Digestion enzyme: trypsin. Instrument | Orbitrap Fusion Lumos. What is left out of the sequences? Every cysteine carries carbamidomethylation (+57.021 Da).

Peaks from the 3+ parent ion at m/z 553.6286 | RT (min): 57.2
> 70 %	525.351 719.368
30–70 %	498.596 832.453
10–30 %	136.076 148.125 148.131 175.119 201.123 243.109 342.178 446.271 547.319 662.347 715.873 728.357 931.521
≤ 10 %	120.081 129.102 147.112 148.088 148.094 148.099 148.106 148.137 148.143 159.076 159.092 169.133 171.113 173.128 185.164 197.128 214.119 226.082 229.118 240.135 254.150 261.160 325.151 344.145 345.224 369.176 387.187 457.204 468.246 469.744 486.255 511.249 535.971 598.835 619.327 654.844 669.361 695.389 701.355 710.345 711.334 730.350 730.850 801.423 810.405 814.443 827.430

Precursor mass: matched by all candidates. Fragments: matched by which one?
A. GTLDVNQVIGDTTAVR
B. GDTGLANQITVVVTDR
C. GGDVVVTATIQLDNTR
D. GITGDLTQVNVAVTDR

Answer A: GTLDVNQVIGDTTAVR. The counts of b and y ions that match are 14 for A, 2 for B, 2 for C and 3 for D.

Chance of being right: 0.99
Fragment assignments: 719.37 (y7); 832.45 (y8); 547.32 (y5); 662.35 (y6); 175.12 (y1); 446.27 (y4); 243.11 (internal NQ); 342.18 (internal VNQ); 201.12 (internal LD-28); 728.36 (b7); 931.52 (y9); 710.35 (b7-18); 711.33 (b7-17); 701.36 (y7-18); 159.08 (b2); 229.12 (internal LD); 486.26 (b5); 468.25 (b5-18); 345.22 (y3); 387.19 (b4); 801.42 (y15(2+)); 254.15 (b3-18); 827.43 (b8); 814.44 (y8-18); 171.11 (internal IG); 369.18 (b4-18); 214.12 (internal VN); 457.20 (internal DVNQ); 810.41 (b8-17)